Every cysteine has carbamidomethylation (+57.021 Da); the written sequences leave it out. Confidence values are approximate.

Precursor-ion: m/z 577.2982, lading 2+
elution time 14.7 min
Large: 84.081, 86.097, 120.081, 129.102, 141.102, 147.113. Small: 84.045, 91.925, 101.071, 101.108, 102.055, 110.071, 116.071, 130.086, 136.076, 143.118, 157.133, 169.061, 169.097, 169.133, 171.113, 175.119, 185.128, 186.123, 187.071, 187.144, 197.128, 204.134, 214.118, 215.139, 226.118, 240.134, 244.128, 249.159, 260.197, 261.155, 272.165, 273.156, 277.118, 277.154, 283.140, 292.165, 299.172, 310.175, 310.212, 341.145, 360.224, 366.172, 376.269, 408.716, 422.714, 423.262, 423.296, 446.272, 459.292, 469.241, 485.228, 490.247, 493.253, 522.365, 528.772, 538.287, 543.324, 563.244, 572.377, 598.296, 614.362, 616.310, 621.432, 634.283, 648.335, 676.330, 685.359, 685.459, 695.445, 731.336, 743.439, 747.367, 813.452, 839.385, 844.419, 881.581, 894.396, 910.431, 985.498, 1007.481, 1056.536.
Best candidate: PAGDKFDIYK (secure, 99%)
Modifications: none; Formula: C54H80N12O16; Backbone bonds with an ion: 9 of 9; Protein match: Cell shape-determining protein MreB (mreB, A0A842YPQ8); Location: 36-45; Protein's organism: Methanothermobacter thermautotrophicus; Precursor neutral mass: 1152.582 Da
Marked peaks: 147.113 [y1], 310.175 [y2], 423.262 [y3], 538.287 [y4], 685.359 [y5], 813.452 [y6], 985.498 [y8], 493.253 [y8++], 1056.536 [y9], 528.772 [y9++], 169.097 [b2], 226.118 [b3], 341.145 [b4], 469.241 [b5], 616.310 [b6], 731.336 [b7], 366.172 [b7++], 844.419 [b8], 422.714 [b8++], 1007.481 [b9], 129.102 [y1-H2O], 130.086 [y1-NH3], 292.165 [y2-H2O], 598.296 [b6-H2O], 141.102 [a2], 244.128 [int. DK], 249.159 [int. IY-CO], 277.154 [int. IY], 84.081 [Imm-K-NH3], 86.097 [Imm-L/I], 101.108 [Imm-K], 120.081 [Imm-F], 136.076 [Imm-Y]

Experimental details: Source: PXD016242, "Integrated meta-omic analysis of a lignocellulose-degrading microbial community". A cellulose-degrading, methane-producing microbial consortium (SEM1b) enriched from a biogas reactor was grown on spruce cellulose and sampled over its life cycle at eight time points in triplicate flasks. Metaproteomics, with metatranscriptomics and metabolomics, was used to estimate absolute protein and RNA levels and protein-to-RNA ratios per population over time. enzyme=trypsin. Spectra from Q Exactive, fragmentation method HCD.